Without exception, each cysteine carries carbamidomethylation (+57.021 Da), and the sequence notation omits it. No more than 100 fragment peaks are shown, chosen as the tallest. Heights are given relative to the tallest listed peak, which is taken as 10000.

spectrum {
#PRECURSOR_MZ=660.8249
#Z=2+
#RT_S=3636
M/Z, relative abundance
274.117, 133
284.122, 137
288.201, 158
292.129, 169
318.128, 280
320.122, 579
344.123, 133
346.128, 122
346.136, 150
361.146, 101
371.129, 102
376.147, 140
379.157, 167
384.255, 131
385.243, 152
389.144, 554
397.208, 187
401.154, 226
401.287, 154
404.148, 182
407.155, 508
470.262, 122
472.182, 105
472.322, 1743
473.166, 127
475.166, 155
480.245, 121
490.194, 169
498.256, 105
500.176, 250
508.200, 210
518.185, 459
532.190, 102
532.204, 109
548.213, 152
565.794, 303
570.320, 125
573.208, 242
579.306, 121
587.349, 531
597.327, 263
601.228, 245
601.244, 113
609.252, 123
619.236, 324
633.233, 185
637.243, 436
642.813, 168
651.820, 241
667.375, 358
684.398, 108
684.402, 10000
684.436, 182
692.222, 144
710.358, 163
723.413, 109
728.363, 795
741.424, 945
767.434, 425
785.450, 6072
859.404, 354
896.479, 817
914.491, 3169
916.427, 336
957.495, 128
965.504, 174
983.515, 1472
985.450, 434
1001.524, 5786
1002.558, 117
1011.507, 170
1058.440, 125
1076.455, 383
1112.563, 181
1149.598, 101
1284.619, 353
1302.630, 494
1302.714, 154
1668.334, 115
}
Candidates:
1) DGFSETPDALIR [almost certain, 99%]
Modified residues: none; Chemical formula: C57H89N15O21; Mass error: -0.4 ppm; Share of listed intensity explained: 77%; Bonds covered: 8 of 11; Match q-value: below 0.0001; Source protein: EGF-like domain-containing protein (LOC106606371, A0A1S3S0Q1); Location: 414-425; Measured neutral mass: 1319.635 Da; Residues the ladder does not order: D1-F3, I11-R12
Fragment assignments: {"PDA internal": 284.122, "y2": 288.201, "a3": 292.129, "SET internal": 318.128, "b3": 320.122, "a4": 379.157, "y3-NH3": 384.255, "b4-H2O": 389.144, "PDAL internal": 397.208, "y3": 401.287, "b4": 407.155, "y4": 472.322, "b5-H2O": 518.185, "y10-H2O++": 565.794, "y5-NH3": 570.320, "y5": 587.349, "a6": 609.252, "b6-H2O": 619.236, "b6": 637.243, "prec-H2O++": 651.820, "y6-NH3": 667.375, "y6": 684.402, "y7-H2O": 767.434, "y7": 785.450, "y8-H2O": 896.479, "y8": 914.491, "y9-H2O": 983.515, "y9": 1001.524}

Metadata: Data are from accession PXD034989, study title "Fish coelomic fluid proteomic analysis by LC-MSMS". Cleaved with trypsin. These spectra were measured on timsTOF Pro.